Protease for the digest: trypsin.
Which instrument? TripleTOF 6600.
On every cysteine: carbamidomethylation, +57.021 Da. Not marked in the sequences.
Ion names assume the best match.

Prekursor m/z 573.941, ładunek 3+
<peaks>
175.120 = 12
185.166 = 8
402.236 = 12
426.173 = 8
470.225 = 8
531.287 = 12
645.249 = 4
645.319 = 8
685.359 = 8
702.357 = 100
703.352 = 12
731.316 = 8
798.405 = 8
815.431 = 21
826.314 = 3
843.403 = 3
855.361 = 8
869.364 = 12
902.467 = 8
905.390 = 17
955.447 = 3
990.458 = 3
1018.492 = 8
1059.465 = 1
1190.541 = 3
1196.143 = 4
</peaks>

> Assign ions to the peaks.
702.357: y6
815.431: y7
905.390: b8
175.120: y1
531.287: y4
470.225: b4-H2O
645.319: y5
731.316: b6
798.405: y7-NH3
902.467: y8

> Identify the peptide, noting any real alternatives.
KTEEENSSLGNEINR
Probability: 0.99

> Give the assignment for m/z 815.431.
The ion y7 accounts for m/z 815.431: the last 7 residues (LGNEINR), charge 1+.

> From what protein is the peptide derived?
WEB family protein At5g16730, chloroplastic-like (LOC101498683, A0A1S2YXA1), residues 577 to 591.

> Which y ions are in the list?
y1, y4, y5, y6, y7 and y8.